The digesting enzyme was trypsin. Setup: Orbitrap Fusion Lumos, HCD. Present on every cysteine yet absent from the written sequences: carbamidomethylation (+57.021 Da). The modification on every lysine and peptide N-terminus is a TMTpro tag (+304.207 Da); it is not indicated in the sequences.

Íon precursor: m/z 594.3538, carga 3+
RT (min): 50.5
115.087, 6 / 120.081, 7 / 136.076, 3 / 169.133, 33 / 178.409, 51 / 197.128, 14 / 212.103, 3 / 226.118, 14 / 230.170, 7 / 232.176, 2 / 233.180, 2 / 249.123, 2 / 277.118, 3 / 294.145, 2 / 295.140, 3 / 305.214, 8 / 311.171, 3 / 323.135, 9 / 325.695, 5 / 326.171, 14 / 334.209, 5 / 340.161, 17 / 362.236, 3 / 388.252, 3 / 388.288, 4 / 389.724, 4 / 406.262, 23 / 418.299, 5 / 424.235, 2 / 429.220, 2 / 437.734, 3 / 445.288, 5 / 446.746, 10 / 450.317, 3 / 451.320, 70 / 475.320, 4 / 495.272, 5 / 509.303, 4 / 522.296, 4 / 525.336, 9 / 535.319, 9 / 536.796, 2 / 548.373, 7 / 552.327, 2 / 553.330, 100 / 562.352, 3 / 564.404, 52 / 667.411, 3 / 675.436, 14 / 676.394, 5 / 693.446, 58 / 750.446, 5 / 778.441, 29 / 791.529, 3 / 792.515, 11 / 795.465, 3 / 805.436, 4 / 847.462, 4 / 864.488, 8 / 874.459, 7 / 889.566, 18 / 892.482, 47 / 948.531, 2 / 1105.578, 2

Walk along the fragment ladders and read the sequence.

With m/z 594.3538 and charge 3+, the precursor has a neutral mass of 1780.040 Da.

Reading the y ions from the C-terminus, with water plus a proton (19.018) as the start:
y1 451.320: +432.302 = K(+304.21)
y2 564.404: +113.084 = L/I
y3 693.446: +129.042 = E
y4 792.515: +99.069 = V
y5 889.566: +97.051 = P
Last y ion to whole peptide (MH+): 891.48 = a gap that this step does not resolve

b series, read from the N-terminus, beginning at a proton (1.007):
b1 406.262: +405.255 = T with the terminal +304.21
b2 553.330: +147.068 = F
b4 778.441: +225.111 = a gap, perhaps P + Q
b5 892.482: +114.041 = N

Together the steps give TF<gap 225.111>NPVELK, with each open stretch written as its mass. L is written for L/I.

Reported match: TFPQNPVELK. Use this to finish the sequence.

225.111 = PQ (calculated 225.111)
Its calculated mass is 1780.038 Da, and the precursor gives 1780.040.

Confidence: 0.99
Peak assignments: 451.320: y1 +K, 564.404: y2 +L, 693.446: y3 +E, 792.515: y4 +V, 889.566: y5 +P, 445.288: y5^2+, 406.262: b1 +T, 553.330: b2 +F, 778.441: b4 +PQ, 892.482: b5 +N, 675.436: y3-H2O, 388.252: y4-NH3^2+, 535.319: b2-H2O, 525.336: a2, 750.446: a4, 864.488: a5, 169.133: internal PV-CO, 197.128: internal PV, 212.103: internal NP, 226.118: internal PQ, 311.171: internal NPV, 326.171: internal PVE, 340.161: internal PQN, 120.081: imm(F), 305.214: whole tag